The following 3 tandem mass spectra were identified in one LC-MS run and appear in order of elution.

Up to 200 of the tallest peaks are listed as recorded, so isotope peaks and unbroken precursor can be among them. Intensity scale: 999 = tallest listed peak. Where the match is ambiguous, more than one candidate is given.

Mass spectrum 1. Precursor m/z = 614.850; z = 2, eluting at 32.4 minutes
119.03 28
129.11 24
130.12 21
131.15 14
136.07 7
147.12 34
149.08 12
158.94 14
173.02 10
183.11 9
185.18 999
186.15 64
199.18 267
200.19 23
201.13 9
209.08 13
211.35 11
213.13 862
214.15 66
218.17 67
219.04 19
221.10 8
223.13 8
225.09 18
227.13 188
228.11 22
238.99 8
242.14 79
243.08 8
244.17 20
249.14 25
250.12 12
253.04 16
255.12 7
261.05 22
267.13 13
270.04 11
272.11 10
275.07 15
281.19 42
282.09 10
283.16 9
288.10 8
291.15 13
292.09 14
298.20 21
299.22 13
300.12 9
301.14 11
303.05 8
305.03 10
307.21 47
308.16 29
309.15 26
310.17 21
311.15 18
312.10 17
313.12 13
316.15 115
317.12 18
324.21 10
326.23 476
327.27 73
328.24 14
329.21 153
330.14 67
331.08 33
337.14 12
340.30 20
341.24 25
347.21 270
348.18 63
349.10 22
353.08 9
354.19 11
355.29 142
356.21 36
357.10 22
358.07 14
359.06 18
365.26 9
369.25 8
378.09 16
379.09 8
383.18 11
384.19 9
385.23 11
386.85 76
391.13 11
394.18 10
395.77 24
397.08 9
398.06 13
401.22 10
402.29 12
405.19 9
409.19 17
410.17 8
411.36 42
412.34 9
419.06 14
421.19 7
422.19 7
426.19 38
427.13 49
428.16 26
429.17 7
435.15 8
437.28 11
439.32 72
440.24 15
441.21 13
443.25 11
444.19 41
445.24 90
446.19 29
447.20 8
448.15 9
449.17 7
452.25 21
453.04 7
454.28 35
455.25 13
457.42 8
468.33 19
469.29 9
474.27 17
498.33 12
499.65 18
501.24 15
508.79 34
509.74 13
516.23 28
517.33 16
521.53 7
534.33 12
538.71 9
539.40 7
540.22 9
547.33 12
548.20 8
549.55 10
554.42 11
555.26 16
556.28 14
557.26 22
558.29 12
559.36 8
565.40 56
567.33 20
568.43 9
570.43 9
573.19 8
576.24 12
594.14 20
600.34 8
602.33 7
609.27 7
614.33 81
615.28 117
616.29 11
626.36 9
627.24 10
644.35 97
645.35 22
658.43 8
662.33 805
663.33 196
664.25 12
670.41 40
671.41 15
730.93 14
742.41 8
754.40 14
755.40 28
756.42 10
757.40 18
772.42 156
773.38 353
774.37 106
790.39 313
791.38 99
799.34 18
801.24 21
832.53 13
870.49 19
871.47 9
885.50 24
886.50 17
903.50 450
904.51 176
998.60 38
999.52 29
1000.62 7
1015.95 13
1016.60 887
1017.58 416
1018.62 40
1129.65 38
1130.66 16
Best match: VILIQPW(diox)EAK 85%
Formula: C58H93N13O16
Monoisotopic mass: 1227.6863 Da
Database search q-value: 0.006
Neutral mass: 1227.685 Da
Peak labels: 147.12 (y1) | 218.17 (y2) | 347.21 (y3) | 662.33 (y5) | 790.39 (y6) | 395.77 (y6^2) | 903.50 (y7) | 452.25 (y7^2) | 1016.60 (y8) | 508.79 (y8^2) | 1129.65 (y9) | 213.13 (b2) | 326.23 (b3) | 439.32 (b4) | 129.11 (y1-18) | 329.21 (y3-18) | 644.35 (y5-18) | 772.42 (y6-18) | 773.38 (y6-17) | 885.50 (y7-18) | 998.60 (y8-18) | 185.18 (a2) | 298.20 (a3) | 411.36 (a4) | 440.24 (b4+i) | 663.33 (y5+i) | 774.37 (y6-17+i) | 791.38 (y6+i) | 886.50 (y7-18+i) | 904.51 (y7+i) | 1017.58 (y8+i) | 1130.66 (y9+i)

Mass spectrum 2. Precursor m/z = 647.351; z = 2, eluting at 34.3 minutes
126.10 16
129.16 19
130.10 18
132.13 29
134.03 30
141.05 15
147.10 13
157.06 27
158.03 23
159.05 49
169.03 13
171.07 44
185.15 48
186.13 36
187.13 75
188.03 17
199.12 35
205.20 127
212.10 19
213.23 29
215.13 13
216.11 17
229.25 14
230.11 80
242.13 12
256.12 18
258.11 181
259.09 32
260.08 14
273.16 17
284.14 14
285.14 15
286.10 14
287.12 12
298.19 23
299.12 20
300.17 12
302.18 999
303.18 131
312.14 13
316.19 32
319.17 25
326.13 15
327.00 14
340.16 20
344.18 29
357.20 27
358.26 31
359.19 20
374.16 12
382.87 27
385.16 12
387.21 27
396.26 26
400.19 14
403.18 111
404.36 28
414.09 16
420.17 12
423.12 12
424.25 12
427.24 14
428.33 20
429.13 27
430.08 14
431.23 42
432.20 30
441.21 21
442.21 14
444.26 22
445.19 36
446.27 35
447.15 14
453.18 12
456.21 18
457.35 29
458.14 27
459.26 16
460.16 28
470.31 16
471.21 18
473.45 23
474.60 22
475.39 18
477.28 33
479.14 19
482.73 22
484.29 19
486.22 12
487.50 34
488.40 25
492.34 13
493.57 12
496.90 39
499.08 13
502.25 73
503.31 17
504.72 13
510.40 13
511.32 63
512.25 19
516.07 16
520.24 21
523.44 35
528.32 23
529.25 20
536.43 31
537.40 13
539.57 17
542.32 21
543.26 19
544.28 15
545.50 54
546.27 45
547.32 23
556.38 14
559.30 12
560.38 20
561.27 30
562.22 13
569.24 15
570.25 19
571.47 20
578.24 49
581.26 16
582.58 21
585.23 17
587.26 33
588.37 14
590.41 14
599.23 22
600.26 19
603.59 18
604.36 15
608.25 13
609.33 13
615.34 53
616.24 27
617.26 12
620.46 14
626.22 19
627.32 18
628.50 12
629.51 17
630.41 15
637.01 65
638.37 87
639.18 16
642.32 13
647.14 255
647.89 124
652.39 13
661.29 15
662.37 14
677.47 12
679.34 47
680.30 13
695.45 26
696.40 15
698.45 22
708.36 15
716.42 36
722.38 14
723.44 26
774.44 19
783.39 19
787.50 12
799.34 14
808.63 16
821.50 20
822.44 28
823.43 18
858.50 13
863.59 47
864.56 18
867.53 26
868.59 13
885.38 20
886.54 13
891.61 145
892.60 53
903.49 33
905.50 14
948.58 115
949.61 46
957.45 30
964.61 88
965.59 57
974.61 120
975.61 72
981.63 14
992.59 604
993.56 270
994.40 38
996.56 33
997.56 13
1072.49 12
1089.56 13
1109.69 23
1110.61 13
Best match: SPIGRPSPVTPW 99%
Formula: C60H92N16O16
Monoisotopic mass: 1292.6877 Da
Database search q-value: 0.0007
Neutral mass: 1292.687 Da
Peak labels: 205.20 (y1) | 302.18 (y2) | 403.18 (y3) | 502.25 (y4) | 996.56 (y9) | 1109.69 (y10) | 185.15 (b2) | 298.19 (b3) | 511.32 (b5) | 695.45 (b7) | 891.61 (b9) | 992.59 (b10) | 187.13 (y1-18) | 974.61 (b10-18) | 157.06 (a2) | 964.61 (a10) | 638.37 (parent-18^2) | 159.05 (imm. W) | 404.36 (y3+i) | 503.31 (y4+i) | 512.25 (b5+i) | 696.40 (b7+i) | 892.60 (b9+i) | 993.56 (b10+i) | 997.56 (y9+i) | 1110.61 (y10+i)

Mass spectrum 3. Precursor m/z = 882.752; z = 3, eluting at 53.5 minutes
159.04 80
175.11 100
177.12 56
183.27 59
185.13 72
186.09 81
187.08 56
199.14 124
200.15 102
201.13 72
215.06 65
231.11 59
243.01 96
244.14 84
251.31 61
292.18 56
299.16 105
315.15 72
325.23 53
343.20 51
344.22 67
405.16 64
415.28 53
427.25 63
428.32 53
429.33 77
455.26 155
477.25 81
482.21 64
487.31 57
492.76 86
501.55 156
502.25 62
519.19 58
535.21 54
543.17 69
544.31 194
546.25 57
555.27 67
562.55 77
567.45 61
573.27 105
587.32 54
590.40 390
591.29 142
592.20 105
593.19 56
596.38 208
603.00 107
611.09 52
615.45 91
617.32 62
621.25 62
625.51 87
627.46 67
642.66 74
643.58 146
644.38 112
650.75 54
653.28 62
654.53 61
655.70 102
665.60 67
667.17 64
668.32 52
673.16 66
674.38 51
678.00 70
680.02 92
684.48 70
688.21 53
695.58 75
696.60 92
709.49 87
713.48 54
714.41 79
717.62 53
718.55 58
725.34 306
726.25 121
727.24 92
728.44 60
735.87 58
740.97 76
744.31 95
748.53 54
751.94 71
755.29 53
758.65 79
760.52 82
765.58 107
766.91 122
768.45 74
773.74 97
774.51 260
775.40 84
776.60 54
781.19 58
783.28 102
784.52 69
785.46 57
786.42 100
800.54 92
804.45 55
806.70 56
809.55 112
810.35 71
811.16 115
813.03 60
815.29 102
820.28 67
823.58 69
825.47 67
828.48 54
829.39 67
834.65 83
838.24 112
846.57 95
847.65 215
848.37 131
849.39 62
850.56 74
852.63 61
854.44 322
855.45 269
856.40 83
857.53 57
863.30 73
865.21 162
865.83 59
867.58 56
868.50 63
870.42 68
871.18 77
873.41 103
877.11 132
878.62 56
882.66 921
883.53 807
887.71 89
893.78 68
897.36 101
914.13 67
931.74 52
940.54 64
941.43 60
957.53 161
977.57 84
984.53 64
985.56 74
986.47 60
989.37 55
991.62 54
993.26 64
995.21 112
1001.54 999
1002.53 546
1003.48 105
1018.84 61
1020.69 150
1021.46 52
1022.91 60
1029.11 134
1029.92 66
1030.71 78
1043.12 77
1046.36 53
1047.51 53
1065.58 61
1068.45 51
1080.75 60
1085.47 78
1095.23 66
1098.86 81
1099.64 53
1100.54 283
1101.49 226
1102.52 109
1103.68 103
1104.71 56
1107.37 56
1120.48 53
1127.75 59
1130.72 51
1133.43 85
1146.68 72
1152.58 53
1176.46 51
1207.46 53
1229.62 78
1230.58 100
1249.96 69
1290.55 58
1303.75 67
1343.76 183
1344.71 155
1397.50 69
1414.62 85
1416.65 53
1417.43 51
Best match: YKGQIPIW(diox)DVANEVFEENGSYR 85%
Formula: C119H172N30O39
Monoisotopic mass: 2645.2398 Da
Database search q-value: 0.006
Neutral mass: 2645.234 Da
Peak labels: 175.11 (y1) | 482.21 (y4) | 596.38 (y5) | 725.34 (y6) | 854.44 (y7) | 1001.54 (y8) | 1100.54 (y9) | 1229.62 (y10) | 615.45 (y10^2) | 1343.76 (y11) | 1414.62 (y12) | 1029.11 (y17^2) | 292.18 (b2) | 477.25 (b4) | 590.40 (b5) | 800.54 (b7) | 1303.75 (b11) | 709.49 (b12^2) | 897.36 (b15^2) | 643.58 (b11-18^2) | 877.11 (parent-18^3) | 591.29 (b5+i) | 726.25 (y6+i) | 1002.53 (y8+i) | 1101.49 (y9+i) | 1344.71 (y11+i)

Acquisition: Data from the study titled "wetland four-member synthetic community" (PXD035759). Recorded for this sample: organism: Ruminiclostridium cellulolyticum + Desulfovibrio vulgaris + Methanospirillum hungatei + Methanosaeta concilii; strain: H10 + Hildenborough + JF-1 + GP6; material: cells (quad-culture cell pellet); medium: modified VM medium with 10 g/L cellulose. The proteins were cleaved with trypsin. Instrument and fragmentation method: LTQ Orbitrap Elite, HCD. MS2 resolution: low (0.5 m/z tolerance).